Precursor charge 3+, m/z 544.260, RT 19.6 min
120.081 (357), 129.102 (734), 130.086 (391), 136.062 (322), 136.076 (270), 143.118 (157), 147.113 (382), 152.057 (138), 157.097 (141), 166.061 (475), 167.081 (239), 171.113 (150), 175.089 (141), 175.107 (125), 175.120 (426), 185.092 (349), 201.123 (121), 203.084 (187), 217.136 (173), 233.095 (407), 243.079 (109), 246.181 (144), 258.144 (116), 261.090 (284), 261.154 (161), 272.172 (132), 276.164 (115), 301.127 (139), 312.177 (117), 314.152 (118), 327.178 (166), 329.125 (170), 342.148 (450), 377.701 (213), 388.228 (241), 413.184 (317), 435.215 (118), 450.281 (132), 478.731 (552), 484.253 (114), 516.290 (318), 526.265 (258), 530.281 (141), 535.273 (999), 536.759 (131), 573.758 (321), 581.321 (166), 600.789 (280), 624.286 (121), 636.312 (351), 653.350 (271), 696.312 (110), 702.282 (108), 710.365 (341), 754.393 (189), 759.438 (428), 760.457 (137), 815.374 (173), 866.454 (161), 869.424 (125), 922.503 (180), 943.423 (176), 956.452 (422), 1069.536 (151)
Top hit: EMVAMLSDTHQAAAR
ID confidence: 99%
Mods: none | Chemical formula: C66H111N21O23S2 | Monoisotopic mass: 1629.7603 Da | Matched intensity: 47% | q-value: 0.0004 | Source protein: Soluble lytic murein transglycosylase SdpA (sdpA, A0A0H3C7P1) | Residues: 224-238 | Taxon: Caulobacter vibrioides | Precursor neutral mass: 1629.758 Da | Stretches of unproven order: E1-M2
Peaks accounted for: 143.118 int(VA-28); 171.113 int(VA); 175.089 int(AM-28); 175.120 y1; 201.123 int(LS); 203.084 int(AM); 233.095 a2; 243.079 b2-18; 261.090 b2; 327.178 y6^2+; 342.148 b3-18; 377.701 y7^2+; 388.228 y4; 413.184 b4-18; 435.215 y8^2+; 478.731 y9^2+; 516.290 y5; 526.265 y10-18^2+; 535.273 y10^2+; 600.789 y11^2+; 636.312 y12^2+; 653.350 y6; 754.393 y7; 869.424 y8; 956.452 y9; 1069.536 y10

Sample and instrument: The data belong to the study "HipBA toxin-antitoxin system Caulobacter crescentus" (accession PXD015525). The sample was obtained from Caulobacter vibrioides NA1000. The digestion used trypsin. Fragmentation by HCD; spectra measured on Q Exactive.